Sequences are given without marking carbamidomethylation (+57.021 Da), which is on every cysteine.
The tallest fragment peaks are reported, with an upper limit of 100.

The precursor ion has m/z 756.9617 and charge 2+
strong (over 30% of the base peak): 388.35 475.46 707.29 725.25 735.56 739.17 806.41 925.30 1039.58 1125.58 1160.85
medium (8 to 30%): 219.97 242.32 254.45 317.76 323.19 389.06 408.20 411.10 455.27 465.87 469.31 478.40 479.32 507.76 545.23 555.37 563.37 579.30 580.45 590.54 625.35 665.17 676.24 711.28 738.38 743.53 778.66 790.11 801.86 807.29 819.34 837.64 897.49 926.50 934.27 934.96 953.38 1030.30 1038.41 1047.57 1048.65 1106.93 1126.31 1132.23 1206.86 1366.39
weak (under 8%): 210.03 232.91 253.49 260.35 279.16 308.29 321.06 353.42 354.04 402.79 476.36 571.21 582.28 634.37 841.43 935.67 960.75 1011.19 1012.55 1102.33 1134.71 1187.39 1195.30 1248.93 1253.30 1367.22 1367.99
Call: (+26.02)-INVLLQAFISQLK (prob. 0.90)
PTMs: an acetaldehyde adduct on the N-terminus
Calculated monoisotopic mass: 1511.9076 Da
Mass error: +0.9 ppm
Bonds covered: 9 of 12
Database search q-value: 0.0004
From protein: U5 small nuclear ribonucleoprotein 200 kDa helicase (SNRNP200, O75643)
Species: Homo sapiens
Measured neutral mass: 1511.909 Da
Stretches of unproven order: I1-V3, L12-K13
Identified fragments: 475.46 y4 | 735.56 y6 | 1160.85 y10 | 806.41 y7 | 388.35 y3 | 1125.58 b10 | 925.30 b8 | 707.29 b6 | 934.27 y8 | 1047.57 y9 | 579.30 b5 | 1038.41 b9 | 926.50 b8 iso1 | 1048.65 y9 iso1 | 807.29 y7 iso1 | 476.36 y4 iso1 | 571.21 y5-NH3 | 260.35 y2

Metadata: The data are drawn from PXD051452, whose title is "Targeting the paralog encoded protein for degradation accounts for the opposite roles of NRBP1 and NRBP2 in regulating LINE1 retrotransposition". The sample was prepared from Homo sapiens. Experimental condition: strain: MCF-7; material: cells; extract: immunoprecipitate, in-gel trypsin digest. Proteolytic enzyme: trypsin. MS2 resolution: low (0.5 m/z tolerance).